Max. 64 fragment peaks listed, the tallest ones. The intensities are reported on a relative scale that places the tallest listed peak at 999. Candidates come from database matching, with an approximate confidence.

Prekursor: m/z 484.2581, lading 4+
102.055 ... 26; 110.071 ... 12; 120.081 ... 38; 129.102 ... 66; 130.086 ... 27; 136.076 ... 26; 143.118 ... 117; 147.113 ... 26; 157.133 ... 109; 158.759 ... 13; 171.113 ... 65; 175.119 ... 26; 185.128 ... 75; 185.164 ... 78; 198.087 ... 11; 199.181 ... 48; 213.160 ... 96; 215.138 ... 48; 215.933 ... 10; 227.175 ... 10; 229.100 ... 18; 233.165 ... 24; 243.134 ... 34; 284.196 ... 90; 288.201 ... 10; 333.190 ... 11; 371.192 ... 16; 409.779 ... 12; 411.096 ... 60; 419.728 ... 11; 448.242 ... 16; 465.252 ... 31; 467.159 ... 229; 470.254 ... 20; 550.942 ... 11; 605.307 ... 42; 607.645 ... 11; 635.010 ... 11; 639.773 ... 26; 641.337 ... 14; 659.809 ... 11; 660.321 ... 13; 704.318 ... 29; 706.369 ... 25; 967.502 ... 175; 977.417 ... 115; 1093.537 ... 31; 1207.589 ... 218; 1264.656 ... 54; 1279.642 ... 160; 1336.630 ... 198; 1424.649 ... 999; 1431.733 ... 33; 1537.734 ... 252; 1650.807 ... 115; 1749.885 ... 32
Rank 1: LAVLLPGRHPC(+57.02)DC(+57.02)LGQK (0.99)
Modified residues: carbamidomethylation on C11 and carbamidomethylation on C13; Formula: C83H140N26O23S2; Calculated monoisotopic mass: 1933.0026 Da; Mass error: +0.4 ppm; Bonds covered: 8 of 16; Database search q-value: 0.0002; Protein match: Activating signal cointegrator 1 (TRIP4, Q15650); Taxon: Homo sapiens
Fragment ions:
102.055 ... 26 = n/a; 110.071 ... 12 = imm H; 120.081 ... 38 = n/a; 129.102 ... 66 = y1-H2O; 130.086 ... 27 = y1-NH3; 136.076 ... 26 = n/a; 143.118 ... 117 = internal-AV-CO; 147.113 ... 26 = y1; 157.133 ... 109 = a2; 158.759 ... 13 = n/a; 171.113 ... 65 = internal-AV; 175.119 ... 26 = n/a; 185.128 ... 75 = b2; 185.164 ... 78 = internal-VL-CO; 198.087 ... 11 = n/a; 199.181 ... 48 = internal-LL-CO; 213.160 ... 96 = internal-VL; 215.138 ... 48 = n/a; 215.933 ... 10 = n/a; 227.175 ... 10 = internal-LL; 229.100 ... 18 = n/a; 233.165 ... 24 = n/a; 243.134 ... 34 = n/a; 284.196 ... 90 = b3; 288.201 ... 10 = n/a; 333.190 ... 11 = n/a; 371.192 ... 16 = n/a; 409.779 ... 12 = n/a; 411.096 ... 60 = n/a; 419.728 ... 11 = n/a; 448.242 ... 16 = internal-PGRH; 465.252 ... 31 = n/a; 467.159 ... 229 = n/a; 470.254 ... 20 = n/a; 550.942 ... 11 = y14(3+); 605.307 ... 42 = y5; 607.645 ... 11 = y16(3+); 635.010 ... 11 = n/a; 639.773 ... 26 = n/a; 641.337 ... 14 = n/a; 659.809 ... 11 = n/a; 660.321 ... 13 = n/a; 704.318 ... 29 = y12-NH3(2+); 706.369 ... 25 = n/a; 967.502 ... 175 = precursor(2+); 977.417 ... 115 = y8; 1093.537 ... 31 = n/a; 1207.589 ... 218 = n/a; 1264.656 ... 54 = n/a; 1279.642 ... 160 = n/a; 1336.630 ... 198 = n/a; 1424.649 ... 999 = y12; 1431.733 ... 33 = n/a; 1537.734 ... 252 = y13; 1650.807 ... 115 = y14; 1749.885 ... 32 = y15

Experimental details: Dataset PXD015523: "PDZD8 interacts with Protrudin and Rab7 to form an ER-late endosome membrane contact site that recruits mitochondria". Sample organism: Homo sapiens. The protease used was trypsin. MS instrument: Q Exactive Plus. Peaks come from MaxQuant's processed lists, in which most multiply charged fragments are given as 1+.